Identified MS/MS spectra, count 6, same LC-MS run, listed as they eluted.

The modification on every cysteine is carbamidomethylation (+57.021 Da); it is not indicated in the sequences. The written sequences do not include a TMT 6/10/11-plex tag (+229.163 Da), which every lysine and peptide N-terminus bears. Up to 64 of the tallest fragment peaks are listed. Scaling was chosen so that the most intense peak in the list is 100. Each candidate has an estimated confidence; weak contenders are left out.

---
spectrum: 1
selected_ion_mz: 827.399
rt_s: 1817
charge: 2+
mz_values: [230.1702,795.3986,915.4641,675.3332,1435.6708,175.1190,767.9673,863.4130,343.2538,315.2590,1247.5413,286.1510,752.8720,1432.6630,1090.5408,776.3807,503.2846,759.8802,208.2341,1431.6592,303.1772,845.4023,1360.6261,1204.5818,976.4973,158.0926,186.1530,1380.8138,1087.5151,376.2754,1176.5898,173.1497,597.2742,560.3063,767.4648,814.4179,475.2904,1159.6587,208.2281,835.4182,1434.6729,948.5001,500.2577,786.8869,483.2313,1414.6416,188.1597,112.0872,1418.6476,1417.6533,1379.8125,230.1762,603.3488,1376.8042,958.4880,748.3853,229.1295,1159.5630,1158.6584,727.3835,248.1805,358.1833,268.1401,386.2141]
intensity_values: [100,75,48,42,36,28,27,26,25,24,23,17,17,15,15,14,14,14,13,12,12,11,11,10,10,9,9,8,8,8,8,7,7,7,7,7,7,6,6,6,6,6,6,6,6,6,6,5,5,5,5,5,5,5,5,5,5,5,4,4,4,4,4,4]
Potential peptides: {"LCGDTSLNNM(ox)QR": "99%"}
Matched intensity: 67%
Protein match: Importin-5 (IPO5, O00410)
Residues whose order the peaks leave open: none
Peaks accounted for:
230.1702: tag ion
795.3986: precursor-CH4SO 2+
915.4641: y8-CH4SO
675.3332: b4
175.1190: y1
863.4130: b6
343.2538: b1
315.2590: a1
1247.5413: y11-CH4SO
286.1510: y2-NH3
1090.5408: b8
776.3807: b5
503.2846: b2
303.1772: y2
845.4023: b6-H2O
1204.5818: b9
976.4973: b7
158.0926: y1-NH3
1087.5151: y10-CH4SO
1176.5898: a9
560.3063: b3
814.4179: y7-CH4SO
475.2904: a2
835.4182: a6
948.5001: a7
500.2577: y4-CH4SO
112.0872: imm R-NH3
958.4880: b7-H2O
748.3853: a5
727.3835: y6-CH4SO
386.2141: y3-CH4SO

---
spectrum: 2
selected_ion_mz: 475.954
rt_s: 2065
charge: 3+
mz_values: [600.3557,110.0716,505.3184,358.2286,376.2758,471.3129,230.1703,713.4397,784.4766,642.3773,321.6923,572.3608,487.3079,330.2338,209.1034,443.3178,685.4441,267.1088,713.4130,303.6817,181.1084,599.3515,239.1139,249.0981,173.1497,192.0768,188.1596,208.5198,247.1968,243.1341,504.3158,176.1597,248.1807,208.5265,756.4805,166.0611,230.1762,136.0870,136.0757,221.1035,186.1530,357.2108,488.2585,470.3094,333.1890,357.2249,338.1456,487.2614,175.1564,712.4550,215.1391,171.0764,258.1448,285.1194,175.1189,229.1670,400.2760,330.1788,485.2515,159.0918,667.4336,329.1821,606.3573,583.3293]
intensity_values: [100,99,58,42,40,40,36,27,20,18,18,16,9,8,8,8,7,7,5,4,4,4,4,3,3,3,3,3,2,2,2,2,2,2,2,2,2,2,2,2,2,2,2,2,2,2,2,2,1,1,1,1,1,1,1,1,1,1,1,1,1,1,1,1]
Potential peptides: {"QLEIAHEK": "99%"}
Matched intensity: 89%
Protein match: Alpha-2-macroglobulin receptor-associated protein (LRPAP1, P30533)
Residues whose order the peaks leave open: none
Peaks accounted for:
600.3557: b3
110.0716: imm H
505.3184: y2
358.2286: b1
376.2758: y1
471.3129: b2
230.1703: tag ion
713.4397: b4
784.4766: b5
642.3773: y3
321.6923: y3 2+
572.3608: a3
487.3079: y2-H2O
330.2338: a1
209.1034: int AH
443.3178: a2
685.4441: a4
267.1088: int HE
713.4130: y4
181.1084: int AH-CO
239.1139: int HE-CO
249.0981: int HE-H2O
243.1341: int LE
756.4805: a5
357.2108: y4 2+
338.1456: int AHE
215.1391: int LE-CO
583.3293: b3-NH3

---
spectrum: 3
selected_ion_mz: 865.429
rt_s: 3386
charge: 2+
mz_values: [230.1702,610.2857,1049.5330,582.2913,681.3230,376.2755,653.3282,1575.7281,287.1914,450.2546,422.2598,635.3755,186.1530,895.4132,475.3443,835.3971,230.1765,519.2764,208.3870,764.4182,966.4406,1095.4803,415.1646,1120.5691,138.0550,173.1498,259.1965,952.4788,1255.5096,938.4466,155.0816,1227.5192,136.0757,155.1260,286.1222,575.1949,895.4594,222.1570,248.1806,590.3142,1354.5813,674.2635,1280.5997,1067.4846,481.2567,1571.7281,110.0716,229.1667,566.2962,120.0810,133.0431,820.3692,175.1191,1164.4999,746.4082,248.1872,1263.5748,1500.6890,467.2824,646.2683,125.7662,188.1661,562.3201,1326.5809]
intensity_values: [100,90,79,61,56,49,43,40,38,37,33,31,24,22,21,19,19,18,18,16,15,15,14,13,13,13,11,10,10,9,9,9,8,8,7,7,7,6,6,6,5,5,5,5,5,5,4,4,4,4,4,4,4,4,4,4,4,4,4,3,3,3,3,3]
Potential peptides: {"GYCAPGMECVK": "99%"}
Matched intensity: 77%
Protein match: Insulin-like growth factor-binding protein 7 (IGFBP7, Q16270)
Residues whose order the peaks leave open: none
Peaks accounted for:
230.1702: tag ion
610.2857: b3
1049.5330: y7
582.2913: a3
681.3230: b4
376.2755: y1
653.3282: a4
287.1914: b1
450.2546: b2
422.2598: a2
635.3755: y3
475.3443: y2
835.3971: b6
764.4182: y4
966.4406: b7
1095.4803: b8
415.1646: int PGME
1120.5691: y8
259.1965: a1
952.4788: y6
1255.5096: b9
938.4466: a7
155.0816: int PG
1227.5192: a9
136.0757: imm Y
286.1222: int PGM
575.1949: int PGMEC
895.4594: y5
1354.5813: b10
674.2635: int PGMECV
1280.5997: y9
1067.4846: a8
133.0431: imm C(cam)
746.4082: y4-H2O
1263.5748: y9-NH3
1326.5809: a10

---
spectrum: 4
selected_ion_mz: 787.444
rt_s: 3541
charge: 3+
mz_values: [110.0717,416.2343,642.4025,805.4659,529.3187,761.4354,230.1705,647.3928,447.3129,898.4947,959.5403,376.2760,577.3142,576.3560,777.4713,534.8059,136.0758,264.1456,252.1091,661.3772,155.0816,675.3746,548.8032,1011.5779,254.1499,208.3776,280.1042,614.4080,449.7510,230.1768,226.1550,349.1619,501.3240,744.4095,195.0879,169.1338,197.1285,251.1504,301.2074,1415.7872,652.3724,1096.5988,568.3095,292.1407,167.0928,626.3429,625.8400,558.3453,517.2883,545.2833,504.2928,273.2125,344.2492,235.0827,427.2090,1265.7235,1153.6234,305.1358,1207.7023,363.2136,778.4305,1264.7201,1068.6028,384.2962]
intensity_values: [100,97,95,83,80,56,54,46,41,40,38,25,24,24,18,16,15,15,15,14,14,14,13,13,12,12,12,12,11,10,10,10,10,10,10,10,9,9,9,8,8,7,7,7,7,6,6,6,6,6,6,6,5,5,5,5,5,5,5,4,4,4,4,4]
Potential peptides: {"ADIIYPGHGPVIHNAEAK": "99%"}
Matched intensity: 88%
Protein match: Endoribonuclease LACTB2 (LACTB2, Q53H82)
Residues whose order the peaks leave open: P6-G7
Peaks accounted for:
110.0717: imm H
416.2343: b2
642.4025: b4
805.4659: b5
529.3187: b3
761.4354: y5
230.1705: tag ion
647.3928: y4
447.3129: y2
898.4947: y6
959.5403: b7
376.2760: y1
577.3142: b9 2+
576.3560: y3
777.4713: a5
136.0758: imm Y
252.1091: int HN
155.0816: int PG
675.3746: b11 2+
548.8032: b8 2+
1011.5779: y7
254.1499: int GPV
614.4080: a4
449.7510: y6 2+
349.1619: int PGHG
501.3240: a3
744.4095: y5-NH3
195.0879: int GH
169.1338: int PV-CO
197.1285: int PV
251.1504: int IH
301.2074: b1
1096.5988: b8
568.3095: b9-H2O 2+
292.1407: int PGH
167.0928: int GH-CO
626.3429: b10 2+ 13C
625.8400: b10 2+
558.3453: y3-H2O
545.2833: int PGHGPV
273.2125: a1
1265.7235: y10 13C
1153.6234: b9
1207.7023: y9
778.4305: y13 2+
1264.7201: y10
1068.6028: a8

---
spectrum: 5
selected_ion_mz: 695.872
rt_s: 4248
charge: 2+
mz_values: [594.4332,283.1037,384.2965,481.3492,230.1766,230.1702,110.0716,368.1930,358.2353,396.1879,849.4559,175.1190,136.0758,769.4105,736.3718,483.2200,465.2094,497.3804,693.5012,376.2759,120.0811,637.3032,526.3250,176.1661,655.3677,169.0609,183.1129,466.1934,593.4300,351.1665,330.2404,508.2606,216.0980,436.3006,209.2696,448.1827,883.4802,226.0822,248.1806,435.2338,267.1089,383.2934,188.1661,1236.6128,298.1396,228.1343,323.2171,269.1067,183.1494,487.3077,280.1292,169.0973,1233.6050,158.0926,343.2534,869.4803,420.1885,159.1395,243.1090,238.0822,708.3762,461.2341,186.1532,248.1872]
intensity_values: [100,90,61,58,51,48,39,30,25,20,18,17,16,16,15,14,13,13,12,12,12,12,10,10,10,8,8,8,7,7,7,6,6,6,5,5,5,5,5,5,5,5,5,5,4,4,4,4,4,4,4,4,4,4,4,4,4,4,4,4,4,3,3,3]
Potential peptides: {"YDEVLHMVR": "98%"}
Matched intensity: 21%
Protein match: Coatomer subunit alpha (COPA, P53621)
Residues whose order the peaks leave open: Y1-D2, H6-V8
Peaks accounted for:
230.1702: tag ion
110.0716: imm H
849.4559: b5
175.1190: y1
136.0758: imm Y
736.3718: b4
637.3032: b3
655.3677: y5
508.2606: b2
883.4802: y7
158.0926: y1-NH3
708.3762: a4

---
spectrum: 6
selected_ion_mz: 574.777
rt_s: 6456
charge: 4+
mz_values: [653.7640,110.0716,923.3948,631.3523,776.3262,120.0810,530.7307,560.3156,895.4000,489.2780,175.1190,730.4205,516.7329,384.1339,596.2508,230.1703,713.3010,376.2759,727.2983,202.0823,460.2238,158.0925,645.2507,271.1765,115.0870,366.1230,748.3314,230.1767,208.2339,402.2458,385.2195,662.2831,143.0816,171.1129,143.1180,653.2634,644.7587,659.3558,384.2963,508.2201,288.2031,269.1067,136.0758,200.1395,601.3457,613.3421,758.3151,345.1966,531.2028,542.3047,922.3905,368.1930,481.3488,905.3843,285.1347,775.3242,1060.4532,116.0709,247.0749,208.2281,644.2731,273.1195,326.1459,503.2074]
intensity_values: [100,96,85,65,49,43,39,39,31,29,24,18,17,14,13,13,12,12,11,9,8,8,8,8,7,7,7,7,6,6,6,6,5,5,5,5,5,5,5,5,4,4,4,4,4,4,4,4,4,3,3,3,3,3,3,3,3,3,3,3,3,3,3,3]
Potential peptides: {"DDDSNFHMDFIVAASNLR": "99%"}
Matched intensity: 88%
Protein match: Ubiquitin-like modifier-activating enzyme 1 (UBA1, P22314)
Residues whose order the peaks leave open: D3-S4
Peaks accounted for:
653.7640: b9 2+
110.0716: imm H
923.3948: b6
631.3523: y6
776.3262: b5
120.0810: imm F
530.7307: b7 2+
560.3156: y5
895.4000: b14-H2O 2+
489.2780: y4
175.1190: y1
730.4205: y7
384.1339: int HMD
596.2508: b8 2+
230.1703: tag ion
727.2983: b10 2+
202.0823: int SN
460.2238: b2
158.0925: y1-NH3
645.2507: b9-NH3 2+
271.1765: y2-NH3
115.0870: int AA-CO
748.3314: a5
402.2458: y3
385.2195: y3-NH3
662.2831: b4
143.0816: int AA
171.1129: int VA
143.1180: int VA-CO
644.7587: b9-H2O 2+
288.2031: y2
269.1067: int HM
613.3421: y6-H2O
758.3151: b5-H2O
345.1966: b1
531.2028: int FHMD
542.3047: y5-H2O
905.3843: b6-H2O
285.1347: int FH
775.3242: b11-NH3 2+
1060.4532: b7
247.0749: int MD
644.2731: b4-H2O
273.1195: int ASN

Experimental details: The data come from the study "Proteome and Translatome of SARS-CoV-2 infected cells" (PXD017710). The biological material was derived from Homo sapiens. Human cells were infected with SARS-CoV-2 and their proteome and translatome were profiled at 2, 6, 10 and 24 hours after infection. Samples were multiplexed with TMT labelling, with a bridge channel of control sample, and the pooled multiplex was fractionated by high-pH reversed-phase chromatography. Sample conditions: run type: fraction series; material: cells; fraction: 4. Digestion enzyme: trypsin. The instrument was Q Exactive HF, and the fragmentation method was HCD.